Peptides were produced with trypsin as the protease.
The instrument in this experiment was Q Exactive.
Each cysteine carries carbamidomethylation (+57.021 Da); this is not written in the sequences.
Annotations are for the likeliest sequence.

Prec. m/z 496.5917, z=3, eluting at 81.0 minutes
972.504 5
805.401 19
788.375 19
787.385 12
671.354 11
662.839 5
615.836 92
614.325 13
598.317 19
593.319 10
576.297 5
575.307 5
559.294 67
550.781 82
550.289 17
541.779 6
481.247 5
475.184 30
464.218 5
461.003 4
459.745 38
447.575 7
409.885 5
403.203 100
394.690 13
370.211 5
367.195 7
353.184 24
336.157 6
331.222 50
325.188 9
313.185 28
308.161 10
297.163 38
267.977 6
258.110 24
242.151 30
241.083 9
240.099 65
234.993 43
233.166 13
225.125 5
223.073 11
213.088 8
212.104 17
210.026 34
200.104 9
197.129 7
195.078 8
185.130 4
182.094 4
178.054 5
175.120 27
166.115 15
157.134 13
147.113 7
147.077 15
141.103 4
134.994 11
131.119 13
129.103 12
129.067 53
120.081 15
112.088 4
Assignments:
112.09  imm. R-NH3
120.08  imm. F
157.13  int AL-CO
166.12  y2++
175.12  y1
185.13  int AL
200.10  int QA
213.09  int PD
240.10  b2-H2O
241.08  b2-NH3
242.15  int QL
258.11  b2
297.16  y4++
331.22  y2
353.18  b3-H2O
370.21  int QLQ
394.69  y6-NH3++
403.20  y6++
459.75  y7++
475.18  int PDFD
481.25  b4-H2O
550.29  y9-H2O++
550.78  y9-NH3++
559.29  y9++
575.31  y4-H2O
576.30  y4-NH3
593.32  y4
615.84  y10++
671.35  y11-NH3++
787.39  y6-H2O
788.38  y6-NH3
805.40  y6
Interpretation: EQLQALPDFDRR
P(correct): 0.99
Alternative assignments: nothing close
Modified residues: none
Formula: C64H102N20O21
Calculated mass: 1486.7528 Da
Error: +0.3 ppm
Bond coverage: 7 of 11
Observed mass: 1486.753 Da
Order taken from the database: E1-Q2, Q4-A5, P7-D8, F9-D10